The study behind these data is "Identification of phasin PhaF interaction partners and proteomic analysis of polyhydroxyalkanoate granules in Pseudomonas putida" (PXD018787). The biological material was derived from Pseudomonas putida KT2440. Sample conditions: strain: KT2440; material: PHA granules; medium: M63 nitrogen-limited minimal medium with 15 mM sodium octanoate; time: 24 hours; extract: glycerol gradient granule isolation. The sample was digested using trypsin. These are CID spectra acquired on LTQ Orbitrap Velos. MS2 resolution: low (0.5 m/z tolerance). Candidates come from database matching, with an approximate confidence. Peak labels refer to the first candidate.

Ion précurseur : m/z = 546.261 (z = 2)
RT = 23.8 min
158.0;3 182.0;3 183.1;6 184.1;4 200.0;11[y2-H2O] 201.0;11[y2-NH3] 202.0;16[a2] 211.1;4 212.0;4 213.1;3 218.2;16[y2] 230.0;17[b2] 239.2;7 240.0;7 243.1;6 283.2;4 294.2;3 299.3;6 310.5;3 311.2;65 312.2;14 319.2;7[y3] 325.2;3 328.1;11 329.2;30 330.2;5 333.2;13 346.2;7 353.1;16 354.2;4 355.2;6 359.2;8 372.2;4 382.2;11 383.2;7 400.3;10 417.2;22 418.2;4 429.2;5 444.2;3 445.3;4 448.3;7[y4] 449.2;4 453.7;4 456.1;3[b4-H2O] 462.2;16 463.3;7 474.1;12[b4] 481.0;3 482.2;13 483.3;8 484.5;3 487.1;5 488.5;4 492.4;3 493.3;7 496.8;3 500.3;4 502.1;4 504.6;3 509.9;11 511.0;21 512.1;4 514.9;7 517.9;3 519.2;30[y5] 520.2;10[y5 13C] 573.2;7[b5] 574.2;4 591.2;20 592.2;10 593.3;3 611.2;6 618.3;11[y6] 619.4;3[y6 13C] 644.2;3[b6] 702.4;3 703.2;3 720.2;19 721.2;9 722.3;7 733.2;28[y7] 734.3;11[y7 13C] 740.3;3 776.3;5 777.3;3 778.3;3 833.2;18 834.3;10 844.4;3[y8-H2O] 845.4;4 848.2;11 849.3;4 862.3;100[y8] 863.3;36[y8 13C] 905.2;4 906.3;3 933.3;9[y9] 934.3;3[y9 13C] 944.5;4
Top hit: (+57.02)-TAEDVAETAK
Chance of being right: 0.65
Other candidates: none of these, probability 0.35
Measured neutral mass: 1090.507 Da